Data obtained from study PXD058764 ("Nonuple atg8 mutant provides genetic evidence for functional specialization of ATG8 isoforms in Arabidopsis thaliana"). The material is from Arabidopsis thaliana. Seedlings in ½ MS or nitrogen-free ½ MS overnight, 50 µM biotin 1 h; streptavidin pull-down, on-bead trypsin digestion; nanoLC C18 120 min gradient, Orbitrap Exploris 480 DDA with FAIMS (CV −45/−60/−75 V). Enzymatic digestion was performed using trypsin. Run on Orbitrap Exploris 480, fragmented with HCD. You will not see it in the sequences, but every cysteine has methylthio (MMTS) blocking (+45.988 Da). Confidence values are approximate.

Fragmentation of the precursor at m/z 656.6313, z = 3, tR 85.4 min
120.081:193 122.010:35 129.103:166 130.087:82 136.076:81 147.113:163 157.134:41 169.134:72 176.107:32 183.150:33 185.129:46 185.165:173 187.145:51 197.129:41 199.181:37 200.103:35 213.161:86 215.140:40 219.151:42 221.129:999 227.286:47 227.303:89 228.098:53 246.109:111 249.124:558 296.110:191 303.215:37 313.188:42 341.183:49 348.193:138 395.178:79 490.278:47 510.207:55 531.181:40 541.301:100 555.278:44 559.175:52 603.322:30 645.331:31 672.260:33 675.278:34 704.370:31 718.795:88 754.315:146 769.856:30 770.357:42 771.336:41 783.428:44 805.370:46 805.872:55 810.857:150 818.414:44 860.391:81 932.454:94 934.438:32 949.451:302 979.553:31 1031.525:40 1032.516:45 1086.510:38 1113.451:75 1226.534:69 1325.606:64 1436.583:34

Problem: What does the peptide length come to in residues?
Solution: It contains 17 residues.

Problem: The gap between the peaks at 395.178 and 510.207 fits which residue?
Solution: The gap comes to 115.029. The residue that fits is aspartate (D), residue mass 115.027.

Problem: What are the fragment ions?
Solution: 147.113: y1, 296.110: y2, 395.178: y3, 510.207: y4, 949.451: y8, 1086.510: y9, 675.278: y11(2+), 1436.583: y12, 718.795: y12(2+), 754.315: y13(2+), 810.857: y14(2+), 860.391: y15(2+), 249.124: b2, 348.193: b3, 129.103: y1-H2O, 130.087: y1-NH3, 221.129: a2, 157.134: internal IA-CO, 185.129: internal IA, 185.165: internal VI-CO, 187.145: internal TI-CO, 197.129: internal TI-H2O, 213.161: internal VI, 215.140: internal TI, 555.278: internal PQTID, 120.081: imm(F)

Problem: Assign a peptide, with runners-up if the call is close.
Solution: TFVIASNCHPQTIDVCK (almost certain)

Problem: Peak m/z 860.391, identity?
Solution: m/z 860.391 is due to y15(2+), that is, the last 15 residues (VIASNCHPQTIDVCK), charge 2+.